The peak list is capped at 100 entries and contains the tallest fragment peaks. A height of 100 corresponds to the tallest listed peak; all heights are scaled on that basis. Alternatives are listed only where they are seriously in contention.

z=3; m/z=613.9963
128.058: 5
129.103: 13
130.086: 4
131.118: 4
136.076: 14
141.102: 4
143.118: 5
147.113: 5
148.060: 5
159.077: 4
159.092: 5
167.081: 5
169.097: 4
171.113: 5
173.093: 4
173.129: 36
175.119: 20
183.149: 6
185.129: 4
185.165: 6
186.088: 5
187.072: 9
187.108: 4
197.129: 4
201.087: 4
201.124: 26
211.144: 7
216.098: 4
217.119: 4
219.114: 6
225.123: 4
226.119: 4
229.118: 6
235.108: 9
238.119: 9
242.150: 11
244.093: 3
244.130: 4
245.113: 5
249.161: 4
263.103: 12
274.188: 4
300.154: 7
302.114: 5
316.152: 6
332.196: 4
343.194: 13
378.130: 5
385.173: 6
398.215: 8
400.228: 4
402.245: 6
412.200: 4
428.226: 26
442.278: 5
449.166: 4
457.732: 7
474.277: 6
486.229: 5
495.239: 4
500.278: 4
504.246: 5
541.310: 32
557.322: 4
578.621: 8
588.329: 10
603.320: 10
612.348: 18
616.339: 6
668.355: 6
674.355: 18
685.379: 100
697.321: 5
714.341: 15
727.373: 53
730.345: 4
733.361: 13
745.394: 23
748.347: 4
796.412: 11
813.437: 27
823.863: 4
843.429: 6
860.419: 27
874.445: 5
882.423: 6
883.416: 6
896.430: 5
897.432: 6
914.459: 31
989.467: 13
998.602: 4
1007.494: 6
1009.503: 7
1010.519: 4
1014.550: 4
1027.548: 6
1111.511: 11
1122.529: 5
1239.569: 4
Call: SLDKLQNDIQPWQVR - 0.75; or SLDKIQNDIQPWQVR - 0.25
Peak identities for the first candidate:
159.092,immonium W
173.129,a2
175.119,y1
201.124,b2
274.188,y2
316.152,b3
343.194,b6 2+
402.245,y3
412.200,QPW internal
457.732,b8 2+
557.322,b5
588.329,y4
668.355,b6-NH3
685.379,b6
796.412,y6-NH3
813.437,y6
896.430,b8-H2O
897.432,b8-NH3
914.459,b8
1010.519,b9-NH3
1027.548,b9

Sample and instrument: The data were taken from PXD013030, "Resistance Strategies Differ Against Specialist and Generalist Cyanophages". Conditions of this sample: organism: Synechococcus; treatment: cyanophage infection. Digestion of the proteins employed trypsin. These are HCD spectra acquired on Q Exactive.